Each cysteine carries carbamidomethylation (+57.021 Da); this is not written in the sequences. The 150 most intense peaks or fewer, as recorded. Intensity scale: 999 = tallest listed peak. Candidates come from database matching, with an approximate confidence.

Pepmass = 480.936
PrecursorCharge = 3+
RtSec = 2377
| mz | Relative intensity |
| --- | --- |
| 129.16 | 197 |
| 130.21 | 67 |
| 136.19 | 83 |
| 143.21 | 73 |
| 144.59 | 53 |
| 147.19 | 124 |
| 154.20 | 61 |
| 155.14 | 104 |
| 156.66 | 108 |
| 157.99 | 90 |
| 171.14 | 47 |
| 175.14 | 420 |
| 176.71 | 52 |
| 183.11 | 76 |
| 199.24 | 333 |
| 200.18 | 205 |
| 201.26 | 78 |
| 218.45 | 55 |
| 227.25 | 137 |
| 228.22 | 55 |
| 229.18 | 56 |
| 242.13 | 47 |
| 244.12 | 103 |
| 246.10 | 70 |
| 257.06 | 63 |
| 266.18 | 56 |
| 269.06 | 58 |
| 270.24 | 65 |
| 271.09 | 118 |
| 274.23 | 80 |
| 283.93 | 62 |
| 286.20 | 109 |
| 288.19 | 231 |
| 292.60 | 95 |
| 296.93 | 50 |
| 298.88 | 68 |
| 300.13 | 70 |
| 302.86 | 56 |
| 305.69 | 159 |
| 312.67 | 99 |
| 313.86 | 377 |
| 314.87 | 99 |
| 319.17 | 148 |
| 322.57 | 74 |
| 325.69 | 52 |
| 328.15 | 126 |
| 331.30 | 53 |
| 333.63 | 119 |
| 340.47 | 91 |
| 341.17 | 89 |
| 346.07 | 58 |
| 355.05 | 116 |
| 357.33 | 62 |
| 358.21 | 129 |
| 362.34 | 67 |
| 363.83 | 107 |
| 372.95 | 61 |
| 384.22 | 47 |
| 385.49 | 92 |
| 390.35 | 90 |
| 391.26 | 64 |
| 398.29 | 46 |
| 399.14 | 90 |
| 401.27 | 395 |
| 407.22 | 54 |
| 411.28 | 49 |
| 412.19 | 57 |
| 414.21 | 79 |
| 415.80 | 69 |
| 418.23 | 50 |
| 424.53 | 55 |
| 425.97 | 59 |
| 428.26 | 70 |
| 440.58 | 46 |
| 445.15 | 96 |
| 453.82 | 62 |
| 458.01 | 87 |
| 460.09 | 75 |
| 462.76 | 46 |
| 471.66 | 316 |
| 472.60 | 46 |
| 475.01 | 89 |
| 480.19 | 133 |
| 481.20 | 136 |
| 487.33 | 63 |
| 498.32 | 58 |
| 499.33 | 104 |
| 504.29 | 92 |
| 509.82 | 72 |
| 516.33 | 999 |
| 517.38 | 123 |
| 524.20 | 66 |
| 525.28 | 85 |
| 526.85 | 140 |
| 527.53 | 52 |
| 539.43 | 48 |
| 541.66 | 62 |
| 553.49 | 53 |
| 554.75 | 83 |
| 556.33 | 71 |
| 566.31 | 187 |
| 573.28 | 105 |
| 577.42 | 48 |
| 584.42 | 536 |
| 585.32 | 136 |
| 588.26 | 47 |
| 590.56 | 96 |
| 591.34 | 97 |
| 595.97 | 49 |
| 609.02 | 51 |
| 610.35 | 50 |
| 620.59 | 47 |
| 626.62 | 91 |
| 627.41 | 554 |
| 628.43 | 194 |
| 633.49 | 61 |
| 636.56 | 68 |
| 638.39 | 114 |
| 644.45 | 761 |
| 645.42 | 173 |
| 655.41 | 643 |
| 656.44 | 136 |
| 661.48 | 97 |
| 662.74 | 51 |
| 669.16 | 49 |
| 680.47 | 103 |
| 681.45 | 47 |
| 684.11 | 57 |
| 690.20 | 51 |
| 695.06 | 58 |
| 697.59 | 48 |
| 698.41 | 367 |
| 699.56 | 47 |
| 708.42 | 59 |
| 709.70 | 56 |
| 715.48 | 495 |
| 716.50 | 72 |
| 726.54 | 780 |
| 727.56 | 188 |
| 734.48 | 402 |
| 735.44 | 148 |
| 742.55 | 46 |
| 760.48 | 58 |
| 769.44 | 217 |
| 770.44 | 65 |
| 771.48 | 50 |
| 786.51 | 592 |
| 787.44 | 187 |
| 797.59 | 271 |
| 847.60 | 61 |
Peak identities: y1 +R = 175.14, y2 +L = 288.19, y3 +L = 401.27, y4 +D = 516.33, y5 +Q = 644.45, y6 +A = 715.48, y6^2 = 358.21, y7 +A = 786.51, y9^2 +GA = 458.01, b2 +ER = 286.20, b5 +LQG = 584.42, b6 +A = 655.41, b6^2 = 328.15, b7 +A = 726.54, b7^2 = 363.83, y4-NH3 or a4 = 499.33, y4 iso1 = 517.38, b5 iso1 = 585.32, y5 iso1 = 645.42, y6 iso1 = 716.50, b7 iso1 = 727.56, y7 iso1 = 787.44
Peptide: ERLQGAAAQDLLR 0.99
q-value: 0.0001
Protein match: ATP synthase subunit b 1 (atpF1, A9VYW7)
Location: 138-150
Protein's organism: Methylorubrum extorquens
Measured neutral mass: 1439.786 Da
Stretches of unproven order: E1-R2, L3-Q4

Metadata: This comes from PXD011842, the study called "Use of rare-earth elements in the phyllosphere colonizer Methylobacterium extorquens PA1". Sample source (organism): Methylorubrum extorquens PA1. The sample: strain: PA1; material: bacterial cells. The proteins had been digested by trypsin. How were the spectra acquired? On Orbitrap Fusion, using HCD. Fragments were measured at unit resolution, so match them within 0.5 m/z.